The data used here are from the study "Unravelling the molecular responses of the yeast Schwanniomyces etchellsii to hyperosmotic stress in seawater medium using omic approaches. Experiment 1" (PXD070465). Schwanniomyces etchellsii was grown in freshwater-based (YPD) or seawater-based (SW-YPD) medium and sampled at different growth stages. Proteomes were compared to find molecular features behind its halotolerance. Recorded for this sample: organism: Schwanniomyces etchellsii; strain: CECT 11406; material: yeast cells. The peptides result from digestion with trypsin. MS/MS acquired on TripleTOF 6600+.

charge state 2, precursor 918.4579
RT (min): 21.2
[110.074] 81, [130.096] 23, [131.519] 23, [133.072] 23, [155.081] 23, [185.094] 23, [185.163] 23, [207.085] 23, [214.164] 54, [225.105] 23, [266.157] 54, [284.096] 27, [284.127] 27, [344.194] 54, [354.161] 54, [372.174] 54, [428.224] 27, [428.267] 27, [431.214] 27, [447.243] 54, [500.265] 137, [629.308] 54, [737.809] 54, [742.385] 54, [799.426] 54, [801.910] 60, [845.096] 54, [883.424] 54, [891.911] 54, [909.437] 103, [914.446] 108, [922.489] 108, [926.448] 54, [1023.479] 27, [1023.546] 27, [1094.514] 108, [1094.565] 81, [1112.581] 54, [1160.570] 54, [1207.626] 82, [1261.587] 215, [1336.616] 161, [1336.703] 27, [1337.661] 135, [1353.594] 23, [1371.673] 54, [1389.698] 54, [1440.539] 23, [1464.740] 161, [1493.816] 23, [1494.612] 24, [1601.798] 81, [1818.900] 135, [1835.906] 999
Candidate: FSHKEIGDVFTQWNK
Confidence: very strong, 99%
Error: +0.6 ppm
Matched intensity: 35%
Backbone bonds with an ion: 9 of 14
Neutral mass: 1834.901 Da
Order taken from the database: F1-S2, V9-F10, T11-Q12, W13-K15
Ions assigned: 1464.740 [y12], 500.265 [b4], 914.446 [b8], 922.489 [y7], 1094.514 [y9], 909.437 [p-H2O²⁺], 1207.626 [y10], 110.074 [H immonium], 1601.798 [y13], 354.161 [b3-H2O], 372.174 [b3], 447.243 [y3], 629.308 [b5], 742.385 [b6], 799.426 [b7], 1160.570 [b10], 1371.673 [b12-H2O], 1389.698 [b12]